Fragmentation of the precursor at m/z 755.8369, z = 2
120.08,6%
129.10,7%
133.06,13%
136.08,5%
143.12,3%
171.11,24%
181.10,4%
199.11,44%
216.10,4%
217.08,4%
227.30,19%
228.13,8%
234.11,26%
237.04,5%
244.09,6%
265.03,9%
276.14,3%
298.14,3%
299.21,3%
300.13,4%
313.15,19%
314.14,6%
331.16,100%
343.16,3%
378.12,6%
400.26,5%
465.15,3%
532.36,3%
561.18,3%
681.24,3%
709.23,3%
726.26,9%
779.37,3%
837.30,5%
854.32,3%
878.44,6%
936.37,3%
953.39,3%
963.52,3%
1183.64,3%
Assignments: imm F at 120.08, y1 at 133.06, internal-VA-CO at 143.12, internal-VA at 171.11, internal-PT-H2O at 181.10, internal-PT at 199.11, y2-H2O at 216.10, y2-NH3 at 217.08, internal-QV at 228.13, y2 at 234.11, a2 at 237.04, b2 at 265.03, internal-FQ at 276.14, y3-H2O at 313.15, y3-NH3 at 314.14, y3 at 331.16, b3 at 378.12, b4 at 465.15, b5-H2O at 561.18, b6-NH3 at 709.23, b6 at 726.26, b7-NH3 at 837.30, b7 at 854.32, b8-NH3 at 936.37, b8 at 953.39
Match: DC(mmts)LSNFQVAGVPTN
Assignment confidence: near certain, 99%
Elemental formula: C63H99N17O22S2
Calculated monoisotopic mass: 1509.6592 Da
Precursor error: +0.0 ppm
Bonds covered: 9 of 13
Order not shown by the fragments: D1-C2, N5-F6, A9-V11

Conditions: Species sampled: Arabidopsis thaliana. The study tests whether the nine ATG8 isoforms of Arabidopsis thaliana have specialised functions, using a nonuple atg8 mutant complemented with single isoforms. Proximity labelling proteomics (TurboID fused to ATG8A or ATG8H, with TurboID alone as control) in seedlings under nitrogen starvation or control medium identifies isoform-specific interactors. Recorded for this sample: strain: Col-0; material: seedlings, 7-day-old; extract: streptavidin pull-down of biotinylated proteins, on-bead trypsin digest. The protease used was trypsin. The peptide ions were fragmented by HCD; the mass spectrometer was Orbitrap Exploris 480.